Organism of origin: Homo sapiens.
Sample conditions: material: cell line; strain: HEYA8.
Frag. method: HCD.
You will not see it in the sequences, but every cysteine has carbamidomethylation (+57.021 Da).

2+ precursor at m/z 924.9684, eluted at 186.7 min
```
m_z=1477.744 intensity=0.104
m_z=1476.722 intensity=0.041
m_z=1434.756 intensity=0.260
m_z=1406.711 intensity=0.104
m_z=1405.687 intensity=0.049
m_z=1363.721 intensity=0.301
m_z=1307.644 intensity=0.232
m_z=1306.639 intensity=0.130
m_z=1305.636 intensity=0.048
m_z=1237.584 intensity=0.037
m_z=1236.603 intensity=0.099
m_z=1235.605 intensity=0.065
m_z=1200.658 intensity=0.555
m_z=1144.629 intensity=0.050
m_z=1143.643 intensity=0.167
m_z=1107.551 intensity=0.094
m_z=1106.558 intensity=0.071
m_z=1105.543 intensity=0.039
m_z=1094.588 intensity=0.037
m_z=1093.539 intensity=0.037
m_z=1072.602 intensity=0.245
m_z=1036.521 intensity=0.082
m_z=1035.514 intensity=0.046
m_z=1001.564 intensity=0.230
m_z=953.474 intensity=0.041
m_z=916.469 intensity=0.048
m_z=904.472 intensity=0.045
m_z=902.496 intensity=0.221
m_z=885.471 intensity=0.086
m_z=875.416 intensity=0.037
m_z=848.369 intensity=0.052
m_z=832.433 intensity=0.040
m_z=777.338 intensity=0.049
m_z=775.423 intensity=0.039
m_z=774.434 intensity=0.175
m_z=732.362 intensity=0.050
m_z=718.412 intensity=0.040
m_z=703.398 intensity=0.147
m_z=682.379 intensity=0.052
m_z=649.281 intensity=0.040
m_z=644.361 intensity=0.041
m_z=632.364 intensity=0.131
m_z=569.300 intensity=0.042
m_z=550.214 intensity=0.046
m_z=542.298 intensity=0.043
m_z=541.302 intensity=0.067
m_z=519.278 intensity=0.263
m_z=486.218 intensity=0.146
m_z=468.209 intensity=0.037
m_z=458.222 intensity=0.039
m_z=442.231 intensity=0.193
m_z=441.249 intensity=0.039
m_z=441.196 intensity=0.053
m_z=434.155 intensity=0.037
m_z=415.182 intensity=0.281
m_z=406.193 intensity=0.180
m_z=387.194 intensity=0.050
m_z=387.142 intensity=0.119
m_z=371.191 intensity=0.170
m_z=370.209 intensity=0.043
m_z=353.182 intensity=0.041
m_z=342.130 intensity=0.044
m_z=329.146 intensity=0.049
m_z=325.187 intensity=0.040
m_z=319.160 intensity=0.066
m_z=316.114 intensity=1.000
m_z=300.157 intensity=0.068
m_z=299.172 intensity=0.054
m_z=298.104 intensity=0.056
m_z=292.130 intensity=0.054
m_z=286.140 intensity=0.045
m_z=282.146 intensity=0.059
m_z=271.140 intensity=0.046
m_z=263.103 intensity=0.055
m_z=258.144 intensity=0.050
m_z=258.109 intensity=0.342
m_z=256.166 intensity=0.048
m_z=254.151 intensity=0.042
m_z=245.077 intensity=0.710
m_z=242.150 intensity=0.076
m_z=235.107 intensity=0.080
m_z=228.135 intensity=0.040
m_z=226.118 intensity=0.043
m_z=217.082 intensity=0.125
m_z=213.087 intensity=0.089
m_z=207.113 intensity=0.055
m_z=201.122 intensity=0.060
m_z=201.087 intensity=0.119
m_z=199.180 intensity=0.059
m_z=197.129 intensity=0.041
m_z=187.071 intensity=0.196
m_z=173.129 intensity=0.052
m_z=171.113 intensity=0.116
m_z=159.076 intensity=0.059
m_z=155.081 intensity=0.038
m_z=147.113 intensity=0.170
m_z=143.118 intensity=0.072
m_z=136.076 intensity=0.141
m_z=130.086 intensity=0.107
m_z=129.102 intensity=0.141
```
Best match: DEAVAYGAAVQAAILSGDK
Estimated confidence: almost certain, 99%
Modifications: none
Calculated mass: 1847.9265 Da
Precursor error: -2.3 ppm
Peaks accounted for: y1-H2O at 129.102, y1-NH3 at 130.086, imm. Y at 136.076, int AV-CO at 143.118, y1 at 147.113, int AV at 171.113, int LS-CO at 173.129, int EA at 201.087, int LS at 201.122, int AY-CO at 207.113, a2 at 217.082, int VQ at 228.135, int AY at 235.107, int AVA at 242.150, b2 at 245.077, int AAI at 256.166, int LSG at 258.144, int QAA at 271.140, int EAV-H2O at 282.146, int AYG at 292.130, b3-H2O at 298.104, int AVQ at 299.172, int EAV at 300.157, b3 at 316.114, y3 at 319.160, int AAVQ at 370.209, int EAVA at 371.191, y4 at 406.193, b4 at 415.182, a5 at 458.222, b5-H2O at 468.209, b5 at 486.218, y5 at 519.278, y6 at 632.364, b6 at 649.281, y7 at 703.398, y8 at 774.434, b8 at 777.338, b9 at 848.369, y9-NH3 at 885.471, y9 at 902.496, y10 at 1001.564, y11 at 1072.602, y12 at 1143.643, y13 at 1200.658, y14 at 1363.721, y15 at 1434.756